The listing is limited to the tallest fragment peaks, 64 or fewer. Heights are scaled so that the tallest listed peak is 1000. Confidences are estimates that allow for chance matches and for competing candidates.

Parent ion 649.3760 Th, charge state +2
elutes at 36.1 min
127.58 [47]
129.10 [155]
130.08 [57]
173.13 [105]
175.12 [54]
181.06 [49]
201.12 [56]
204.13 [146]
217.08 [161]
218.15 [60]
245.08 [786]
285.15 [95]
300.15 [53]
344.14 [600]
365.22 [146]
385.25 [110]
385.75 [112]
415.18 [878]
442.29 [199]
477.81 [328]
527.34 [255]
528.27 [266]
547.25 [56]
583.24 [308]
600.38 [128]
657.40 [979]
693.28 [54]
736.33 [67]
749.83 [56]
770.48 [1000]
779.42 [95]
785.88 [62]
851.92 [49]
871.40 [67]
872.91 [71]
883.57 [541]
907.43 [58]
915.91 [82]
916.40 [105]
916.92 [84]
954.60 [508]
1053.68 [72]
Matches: {"DEVAIIGSKPLR": "firm"}
PTMs: none
Calculated monoisotopic mass: 1296.7402 Da
Precursor error: -2.1 ppm
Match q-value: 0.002
Protein: Small ribosomal subunit protein eS17 (rps-17, O01692)
Protein positions: 36-47
Taxon: Caenorhabditis elegans
Measured neutral mass: 1296.737 Da
Peptide ends: one end was not made by the enzyme
Peak identities: 175.12 [y1], 217.08 [a2], 245.08 [b2], 300.15 [internal-EVA], 344.14 [b3], 385.25 [y3], 385.75 [y7^2], 415.18 [b4], 442.29 [y8^2], 477.81 [y9^2], 527.34 [y10^2], 528.27 [b5], 600.38 [y5], 657.40 [y6], 770.48 [y7], 883.57 [y8], 954.60 [y9], 1053.68 [y10]

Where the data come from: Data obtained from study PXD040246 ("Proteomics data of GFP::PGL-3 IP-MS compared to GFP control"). The sample derives from Caenorhabditis elegans. Digestion of the proteins employed trypsin. Fragmentation was carried out by HCD, with Orbitrap Exploris 480 as the instrument.